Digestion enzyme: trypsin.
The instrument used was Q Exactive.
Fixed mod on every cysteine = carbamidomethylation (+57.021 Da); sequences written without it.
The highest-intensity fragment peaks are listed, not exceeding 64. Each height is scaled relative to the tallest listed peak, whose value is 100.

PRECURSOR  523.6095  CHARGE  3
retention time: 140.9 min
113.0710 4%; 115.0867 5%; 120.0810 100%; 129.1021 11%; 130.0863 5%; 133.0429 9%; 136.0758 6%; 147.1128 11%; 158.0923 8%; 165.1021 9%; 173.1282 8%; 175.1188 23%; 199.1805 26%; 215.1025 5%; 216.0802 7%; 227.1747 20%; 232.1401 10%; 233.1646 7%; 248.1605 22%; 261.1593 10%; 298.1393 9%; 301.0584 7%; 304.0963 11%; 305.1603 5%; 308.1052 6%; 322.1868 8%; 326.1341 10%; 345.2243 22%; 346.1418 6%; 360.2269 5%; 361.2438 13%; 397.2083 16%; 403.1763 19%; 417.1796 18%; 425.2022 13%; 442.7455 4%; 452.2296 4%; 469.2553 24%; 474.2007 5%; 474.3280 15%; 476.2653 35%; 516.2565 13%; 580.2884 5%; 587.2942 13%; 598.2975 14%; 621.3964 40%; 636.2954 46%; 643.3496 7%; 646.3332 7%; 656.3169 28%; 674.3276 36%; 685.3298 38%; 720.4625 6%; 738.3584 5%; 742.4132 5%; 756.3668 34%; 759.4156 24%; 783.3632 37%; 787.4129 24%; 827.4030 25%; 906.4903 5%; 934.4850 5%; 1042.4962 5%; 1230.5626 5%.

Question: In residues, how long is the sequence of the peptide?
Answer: Residue count: 14.

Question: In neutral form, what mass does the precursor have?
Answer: The neutral mass is 1567.807 Da, from (m/z − 1.00728) × 3.

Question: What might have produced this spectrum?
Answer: IIIGMDVAASEFFR 99%

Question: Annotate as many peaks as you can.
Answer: 120.0810 imm. F | 158.0923 y1-NH3 | 175.1188 y1 | 199.1805 a2 | 227.1747 b2 | 304.0963 GMD internal | 305.1603 y2-NH3 | 322.1868 y2 | 346.1418 MDV internal | 417.1796 IGMD internal | 452.2296 y3-NH3 | 469.2553 y3 | 580.2884 y4-H2O | 598.2975 y4 | 643.3496 b6 | 685.3298 y5 | 738.3584 y6-H2O | 742.4132 b7 | 756.3668 y6 | 827.4030 y7